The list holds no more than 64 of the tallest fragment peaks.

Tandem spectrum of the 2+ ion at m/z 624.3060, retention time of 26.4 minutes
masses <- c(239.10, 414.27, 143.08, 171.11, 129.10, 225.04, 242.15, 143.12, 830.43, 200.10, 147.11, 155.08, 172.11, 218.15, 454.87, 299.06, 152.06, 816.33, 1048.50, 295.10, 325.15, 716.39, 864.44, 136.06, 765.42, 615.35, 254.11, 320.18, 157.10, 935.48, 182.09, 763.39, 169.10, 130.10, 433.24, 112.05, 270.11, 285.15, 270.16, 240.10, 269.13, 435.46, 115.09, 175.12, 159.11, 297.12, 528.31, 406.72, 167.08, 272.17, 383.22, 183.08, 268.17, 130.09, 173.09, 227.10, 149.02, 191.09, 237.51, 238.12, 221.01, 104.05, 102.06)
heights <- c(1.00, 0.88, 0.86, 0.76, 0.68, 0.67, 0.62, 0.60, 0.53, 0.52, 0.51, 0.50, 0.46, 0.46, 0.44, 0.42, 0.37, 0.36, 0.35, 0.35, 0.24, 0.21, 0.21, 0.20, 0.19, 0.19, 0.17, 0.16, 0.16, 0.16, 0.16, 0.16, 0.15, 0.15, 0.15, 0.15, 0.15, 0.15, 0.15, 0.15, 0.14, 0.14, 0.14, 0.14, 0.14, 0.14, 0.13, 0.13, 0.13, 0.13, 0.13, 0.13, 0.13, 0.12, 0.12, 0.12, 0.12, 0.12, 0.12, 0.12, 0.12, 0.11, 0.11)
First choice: QASMNTSNPVAK - very high
Formula: C50H86N16O19S
Monoisotopic mass: 1246.5976 Da
Precursor mass error: -0.1 ppm
Backbone bonds with an ion: 8 of 11
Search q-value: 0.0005
Precursor neutral mass: 1246.597 Da
Stretches of unproven order: Q1-A2, S3-M4, P9-V10
Peak assignments: immonium M (104.05) | y1-H2O (129.10) | y1-NH3 (130.09) | y1 (147.11) | a2 (172.11) | b2-H2O (182.09) | b2-NH3 (183.08) | b2 (200.10) | y2 (218.15) | internal-PVA (268.17) | b3-H2O (269.13) | b3-NH3 (270.11) | y8-H2O(2+) (406.72) | y4 (414.27) | y5 (528.31) | y6 (615.35) | y7 (716.39) | b8-H2O (816.33) | y8 (830.43) | y10 (1048.50)

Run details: The sample was taken from Drosophila melanogaster. Proteins were proteolysed with trypsin. Fragmentation: HCD; instrument: Q Exactive.